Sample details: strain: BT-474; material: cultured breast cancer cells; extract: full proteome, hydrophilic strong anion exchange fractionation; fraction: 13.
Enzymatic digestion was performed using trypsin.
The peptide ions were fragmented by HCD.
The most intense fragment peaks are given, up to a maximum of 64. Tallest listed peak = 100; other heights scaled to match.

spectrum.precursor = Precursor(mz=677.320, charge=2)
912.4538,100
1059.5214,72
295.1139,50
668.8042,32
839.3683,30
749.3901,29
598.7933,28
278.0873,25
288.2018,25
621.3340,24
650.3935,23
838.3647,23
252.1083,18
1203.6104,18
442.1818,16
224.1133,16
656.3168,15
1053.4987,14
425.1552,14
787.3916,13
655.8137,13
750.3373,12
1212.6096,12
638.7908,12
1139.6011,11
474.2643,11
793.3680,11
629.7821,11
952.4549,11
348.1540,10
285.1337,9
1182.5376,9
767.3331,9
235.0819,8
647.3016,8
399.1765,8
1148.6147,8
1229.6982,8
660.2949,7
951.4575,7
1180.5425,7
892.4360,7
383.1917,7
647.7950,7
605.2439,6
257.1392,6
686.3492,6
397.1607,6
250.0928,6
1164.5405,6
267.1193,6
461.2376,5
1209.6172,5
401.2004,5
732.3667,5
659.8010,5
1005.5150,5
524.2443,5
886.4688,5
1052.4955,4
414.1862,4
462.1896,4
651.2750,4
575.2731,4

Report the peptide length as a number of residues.
The peptide is 10 residues long.

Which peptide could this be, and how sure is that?
(carb)-NHFYQFGEIR
Conf.: firm, 99%
Runners-up: none found

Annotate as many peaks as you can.
288.20: y2; 474.26: y4; 621.33: y5; 749.39: y6; 912.45: y7; 1059.52: y8; 598.79: y9 2+; 295.11: b2; 442.18: b3; 605.24: b4; 732.37: y6-NH3; 278.09: b2-NH3; 425.16: b3-NH3; 267.12: a2; 414.19: a3; 668.80: precursor-NH3 2+; 257.14: int HF-CO; 285.13: int HF

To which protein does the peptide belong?
Pre-mRNA-splicing factor RBM22 (RBM22, Q9NW64), residues 250 to 259.

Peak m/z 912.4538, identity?
mz=912.4538; ion=y7; description=the last 7 residues (YQFGEIR), charge 1+

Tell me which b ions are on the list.
b2, b3 and b4.

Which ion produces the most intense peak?
The peak at m/z 912.4538 is y7: the last 7 residues (YQFGEIR), charge 1+.